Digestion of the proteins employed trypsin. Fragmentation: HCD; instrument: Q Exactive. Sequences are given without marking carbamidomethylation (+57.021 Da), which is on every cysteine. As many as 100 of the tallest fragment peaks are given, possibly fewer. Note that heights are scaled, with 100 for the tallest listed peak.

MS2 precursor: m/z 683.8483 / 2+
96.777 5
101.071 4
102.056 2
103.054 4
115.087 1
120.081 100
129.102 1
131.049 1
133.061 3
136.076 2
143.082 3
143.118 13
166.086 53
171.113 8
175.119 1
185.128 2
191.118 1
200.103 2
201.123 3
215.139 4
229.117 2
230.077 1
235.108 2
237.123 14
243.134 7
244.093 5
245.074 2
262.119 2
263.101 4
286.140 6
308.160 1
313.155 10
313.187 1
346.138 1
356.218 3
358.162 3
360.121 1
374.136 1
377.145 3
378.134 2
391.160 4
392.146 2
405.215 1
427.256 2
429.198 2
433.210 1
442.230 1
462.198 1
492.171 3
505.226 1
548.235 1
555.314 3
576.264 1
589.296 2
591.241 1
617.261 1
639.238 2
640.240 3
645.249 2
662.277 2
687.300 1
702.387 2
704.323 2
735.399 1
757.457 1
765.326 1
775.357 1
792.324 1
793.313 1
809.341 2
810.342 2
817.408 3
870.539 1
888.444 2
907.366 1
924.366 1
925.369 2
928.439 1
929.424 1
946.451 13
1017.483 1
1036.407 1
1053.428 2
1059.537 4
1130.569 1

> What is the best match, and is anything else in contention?
LELAQFDELAAF (very strong, 99%)

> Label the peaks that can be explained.
  101.071 imm Q
  102.056 imm E
  115.087 internal AA-CO
  120.081 imm F
  143.082 internal AA
  166.086 y1
  185.128 internal LA
  200.103 internal AQ
  215.139 a2
  235.108 internal FD-CO
  237.123 y2
  243.134 b2
  263.101 internal FD
  308.160 y3
  313.187 internal LAQ
  356.218 b3
  358.162 internal DEL
  374.136 internal FDE-H2O
  391.160 internal QFD
  392.146 internal FDE
  427.256 b4
  429.198 internal DELA
  442.230 internal ELAQ
  462.198 internal AQFD
  505.226 internal FDEL
  555.314 b5
  702.387 b6
  817.408 b7
  928.439 b8-H2O
  929.424 b8-NH3
  946.451 b8
  1059.537 b9
  1130.569 b10

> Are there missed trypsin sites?
Count: 0.